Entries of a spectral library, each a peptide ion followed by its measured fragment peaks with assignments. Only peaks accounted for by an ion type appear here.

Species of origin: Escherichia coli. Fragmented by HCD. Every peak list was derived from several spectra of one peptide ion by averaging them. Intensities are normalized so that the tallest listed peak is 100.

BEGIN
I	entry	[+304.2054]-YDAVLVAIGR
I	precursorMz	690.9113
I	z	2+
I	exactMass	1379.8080
          MZ            I   Annotation
     136.077           16       imm(Y)
     158.094           22       y1-NH3
     171.114           11  internal-AV
     175.120           68           y1
     213.161           11  internal-VL
     215.116           25       y2-NH3
     232.142           24           y2
     284.199           20 internal-AVL
     286.142           12 internal-DAV
     305.212           22   intact tag
     328.201           11       y3-NH3
     345.228           13           y3
     399.232           15 internal-DAVL
     416.265           28           y4
     440.282           22           a1
     468.277           40           b1
     498.301            9       y5-NH3
     515.335           21           y5
     583.305           57           b2
     628.421           31           y6
     654.343           30           b3
     727.490           16           y7
     753.413           43           b4
     798.527          100           y8
     866.497           32           b5
     913.555           70           y9
     965.568           13           b6
    1036.603           12           b7
END
Est. probability: 0.99

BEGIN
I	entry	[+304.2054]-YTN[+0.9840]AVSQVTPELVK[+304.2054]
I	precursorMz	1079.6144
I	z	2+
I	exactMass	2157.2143
          MZ            I   Annotation
     199.107            5  internal-TP
     216.098            6  internal-SQ
     227.102           21  internal-PE
     305.209           41   intact tag
     340.186           17 internal-PEL
     440.277           19           a1
     451.317          100           y1
     468.273           76           b1
     550.382           18           y2
     551.307           11       b2-H2O
     569.318           31           b2
     663.466           12           y3
     666.333            5       b3-H2O
     684.348           97           b3
     755.381           31           b4
     854.455           23           b5
     889.566           55           y5
     941.479           10           b6
     990.605           17           y6
    1051.536            7       b7-H2O
    1069.538           13           b7
    1168.613           19           b8
    1251.624           13       b9-H2O
    1252.650            6       b9-NH3
    1269.675           21           b9
    1304.751            5           y9
    1305.756            5       y9 M+1
    1474.852           11          y11
    1690.908            5          y13
END
Est. probability: 0.99

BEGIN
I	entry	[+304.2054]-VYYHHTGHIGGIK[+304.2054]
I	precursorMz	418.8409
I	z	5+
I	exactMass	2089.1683
          MZ            I   Annotation
     110.072          100       imm(H)
     136.077           20       imm(Y)
     296.137            3 internal-HTG
     305.211           11   intact tag
     404.281           11           b1
     451.319            9           y1
     544.282            4     b6-H2O²⁺
     567.347            7           b2
     650.333            4         b8²⁺
     702.417            3           a3
     730.410            5           b3
     867.471            3           b4
END
Est. probability: 0.99

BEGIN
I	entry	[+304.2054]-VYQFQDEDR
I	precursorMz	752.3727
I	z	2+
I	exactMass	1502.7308
          MZ            I   Annotation
     101.072           13       imm(Q)
     102.056            8       imm(E)
     136.077           17       imm(Y)
     158.094           11       y1-NH3
     175.120          100           y1
     273.122            9       y2-NH3
     290.148           27           y2
     305.211           40   intact tag
     376.284            9           a1
     404.281           65           b1
     419.193           30           y3
     534.222            4           y4
     662.281            8           y5
     695.403           15           b3
     809.352           14           y6
     937.407           10           y7
    1100.474           42           y8
END
Est. probability: 0.99